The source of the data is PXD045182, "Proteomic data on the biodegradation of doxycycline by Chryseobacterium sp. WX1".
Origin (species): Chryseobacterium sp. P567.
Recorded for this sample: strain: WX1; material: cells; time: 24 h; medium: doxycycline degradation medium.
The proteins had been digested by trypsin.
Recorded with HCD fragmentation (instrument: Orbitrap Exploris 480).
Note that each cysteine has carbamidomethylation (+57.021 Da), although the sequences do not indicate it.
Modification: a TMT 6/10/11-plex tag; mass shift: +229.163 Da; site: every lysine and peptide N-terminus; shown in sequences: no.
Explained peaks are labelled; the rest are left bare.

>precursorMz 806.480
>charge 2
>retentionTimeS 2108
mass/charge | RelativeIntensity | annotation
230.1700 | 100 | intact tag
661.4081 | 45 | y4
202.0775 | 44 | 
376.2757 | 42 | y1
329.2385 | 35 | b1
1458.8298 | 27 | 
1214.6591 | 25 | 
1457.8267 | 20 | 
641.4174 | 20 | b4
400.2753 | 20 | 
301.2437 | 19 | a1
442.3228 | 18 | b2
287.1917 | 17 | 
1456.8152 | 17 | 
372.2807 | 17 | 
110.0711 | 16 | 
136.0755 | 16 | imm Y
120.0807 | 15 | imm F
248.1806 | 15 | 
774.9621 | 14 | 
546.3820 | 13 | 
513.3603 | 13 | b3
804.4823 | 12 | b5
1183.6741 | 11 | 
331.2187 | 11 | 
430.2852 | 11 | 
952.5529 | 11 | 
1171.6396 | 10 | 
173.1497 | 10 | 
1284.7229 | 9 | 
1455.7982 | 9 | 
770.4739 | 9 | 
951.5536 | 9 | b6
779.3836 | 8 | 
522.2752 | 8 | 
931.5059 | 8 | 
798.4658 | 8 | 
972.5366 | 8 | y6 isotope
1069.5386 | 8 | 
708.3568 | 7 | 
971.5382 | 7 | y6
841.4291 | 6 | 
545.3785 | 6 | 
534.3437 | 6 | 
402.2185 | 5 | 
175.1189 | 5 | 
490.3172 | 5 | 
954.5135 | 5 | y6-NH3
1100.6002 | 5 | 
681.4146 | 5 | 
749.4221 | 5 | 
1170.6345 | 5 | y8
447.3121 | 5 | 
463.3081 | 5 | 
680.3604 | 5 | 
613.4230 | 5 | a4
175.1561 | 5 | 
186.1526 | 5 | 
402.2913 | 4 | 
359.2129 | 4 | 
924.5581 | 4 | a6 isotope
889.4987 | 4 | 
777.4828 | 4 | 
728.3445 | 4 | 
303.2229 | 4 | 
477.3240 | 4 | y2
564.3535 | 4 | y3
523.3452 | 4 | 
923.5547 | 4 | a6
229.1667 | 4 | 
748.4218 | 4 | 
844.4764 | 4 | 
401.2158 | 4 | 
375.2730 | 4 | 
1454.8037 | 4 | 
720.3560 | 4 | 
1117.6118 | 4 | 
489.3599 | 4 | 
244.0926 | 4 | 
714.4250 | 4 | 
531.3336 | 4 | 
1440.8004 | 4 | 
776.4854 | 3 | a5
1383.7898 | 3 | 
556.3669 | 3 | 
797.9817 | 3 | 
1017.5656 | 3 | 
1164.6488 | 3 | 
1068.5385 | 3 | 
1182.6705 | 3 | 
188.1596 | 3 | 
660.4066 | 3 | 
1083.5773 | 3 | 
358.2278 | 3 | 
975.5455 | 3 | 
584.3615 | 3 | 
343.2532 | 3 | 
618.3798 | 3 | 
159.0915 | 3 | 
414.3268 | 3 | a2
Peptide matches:
1. VIAQYFPSTK (prob. 0.99)
Mods: only the fixed ones
Formula: C71[13C]8H124N14[15N]2O19
Calculated monoisotopic mass: 1610.9438 Da
Share of listed intensity explained: 40%
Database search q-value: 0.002
Observed mass: 1610.945 Da
Residues whose order the peaks leave open: none